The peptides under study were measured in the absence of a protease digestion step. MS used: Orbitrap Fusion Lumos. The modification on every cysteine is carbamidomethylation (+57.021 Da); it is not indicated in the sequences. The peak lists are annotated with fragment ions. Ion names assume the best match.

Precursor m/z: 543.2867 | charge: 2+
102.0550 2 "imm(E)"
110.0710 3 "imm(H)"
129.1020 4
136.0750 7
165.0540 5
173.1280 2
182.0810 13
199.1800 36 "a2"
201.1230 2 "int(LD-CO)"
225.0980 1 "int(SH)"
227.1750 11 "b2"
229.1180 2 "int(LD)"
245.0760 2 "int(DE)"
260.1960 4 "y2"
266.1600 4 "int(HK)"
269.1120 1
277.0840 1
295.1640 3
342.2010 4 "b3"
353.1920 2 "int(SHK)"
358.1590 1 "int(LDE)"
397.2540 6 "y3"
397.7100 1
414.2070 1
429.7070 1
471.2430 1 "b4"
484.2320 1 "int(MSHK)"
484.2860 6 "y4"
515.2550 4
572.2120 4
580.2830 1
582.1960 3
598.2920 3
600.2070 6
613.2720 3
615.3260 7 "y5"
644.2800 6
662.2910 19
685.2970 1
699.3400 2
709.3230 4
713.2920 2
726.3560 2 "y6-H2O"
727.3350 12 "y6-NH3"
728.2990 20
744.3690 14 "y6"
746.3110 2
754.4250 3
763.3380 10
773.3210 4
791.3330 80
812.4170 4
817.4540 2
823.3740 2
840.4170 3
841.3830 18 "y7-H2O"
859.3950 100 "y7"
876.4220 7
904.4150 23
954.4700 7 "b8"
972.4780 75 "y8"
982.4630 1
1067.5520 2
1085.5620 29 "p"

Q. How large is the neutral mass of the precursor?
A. Take the m/z, subtract 1.00728, multiply what remains by 2, and you get 1084.559 Da.

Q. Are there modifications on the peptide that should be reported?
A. No reportable modification.

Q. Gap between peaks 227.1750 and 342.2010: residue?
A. The gap is 115.0260, which matches aspartate (D), residue mass 115.0269.

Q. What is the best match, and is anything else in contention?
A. ILDEMSHKL
Match confidence: secure, 99%

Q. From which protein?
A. Dihydroxyacetone phosphate acyltransferase (GNPAT, O15228, Homo sapiens), residues 106 to 114.

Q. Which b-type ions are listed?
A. b2, b3, b4 and b8.